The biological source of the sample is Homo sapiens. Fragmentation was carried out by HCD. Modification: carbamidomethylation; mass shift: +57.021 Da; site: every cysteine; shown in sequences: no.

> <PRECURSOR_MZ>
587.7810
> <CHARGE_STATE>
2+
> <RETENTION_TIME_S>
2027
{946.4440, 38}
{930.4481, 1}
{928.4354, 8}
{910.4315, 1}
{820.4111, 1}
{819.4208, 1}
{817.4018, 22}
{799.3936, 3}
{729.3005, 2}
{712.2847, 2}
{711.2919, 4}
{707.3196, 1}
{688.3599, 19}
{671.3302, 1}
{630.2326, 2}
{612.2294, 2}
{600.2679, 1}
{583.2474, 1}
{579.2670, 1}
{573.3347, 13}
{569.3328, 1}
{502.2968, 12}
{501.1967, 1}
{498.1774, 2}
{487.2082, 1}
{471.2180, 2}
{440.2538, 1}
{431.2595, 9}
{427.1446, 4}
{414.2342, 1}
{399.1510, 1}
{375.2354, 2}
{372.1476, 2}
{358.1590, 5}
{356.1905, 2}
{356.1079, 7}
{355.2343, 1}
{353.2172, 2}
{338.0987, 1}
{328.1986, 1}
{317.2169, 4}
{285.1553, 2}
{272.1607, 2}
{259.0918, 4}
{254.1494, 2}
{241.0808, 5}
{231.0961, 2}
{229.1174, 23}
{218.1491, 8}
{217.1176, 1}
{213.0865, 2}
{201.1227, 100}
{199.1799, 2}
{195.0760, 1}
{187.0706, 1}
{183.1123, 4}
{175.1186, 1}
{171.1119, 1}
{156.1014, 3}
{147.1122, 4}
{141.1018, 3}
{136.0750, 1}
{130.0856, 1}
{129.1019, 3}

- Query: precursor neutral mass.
  It is 1173.547 Da, since (m/z − 1.00728) × 2 gives that value.

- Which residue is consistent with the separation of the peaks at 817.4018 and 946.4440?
  Observed difference: 129.0422. Matching residue: glutamate (E). Residue mass: 129.0426.

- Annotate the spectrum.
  {"y1 +K": 147.1122, "y2 +A": 218.1491, "y3 +V": 317.2169, "y4 +N": 431.2595, "y5 +A": 502.2968, "y6 +A": 573.3347, "y7 +D": 688.3599, "y8 +E": 817.4018, "y9 +E": 946.4440, "b2 +DI": 229.1174, "b3 +E": 358.1590, "y1-H2O": 129.1019, "y1-NH3": 130.0856, "y4-NH3": 414.2342, "y7-NH3": 671.3302, "y8-H2O": 799.3936, "y9-H2O": 928.4354, "a2": 201.1227, "precursor-NH3²⁺": 579.2670, "int. VA": 171.1119, "int. DA": 187.0706, "int. EE-CO": 231.0961, "int. EE-H2O": 241.0808, "int. EE": 259.0918, "int. ANV": 285.1553, "int. AANV": 356.1905, "int. DAAN": 372.1476}

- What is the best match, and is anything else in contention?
  1. DIEEDAANVAK 99%

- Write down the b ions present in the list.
  b2 and b3.

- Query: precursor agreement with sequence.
  Theory gives m/z 587.7829; the error is then -3.3 ppm.

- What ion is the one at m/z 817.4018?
  You are looking at y8 at m/z 817.4018, which corresponds to the last 8 residues (EDAANVAK), charge 1+.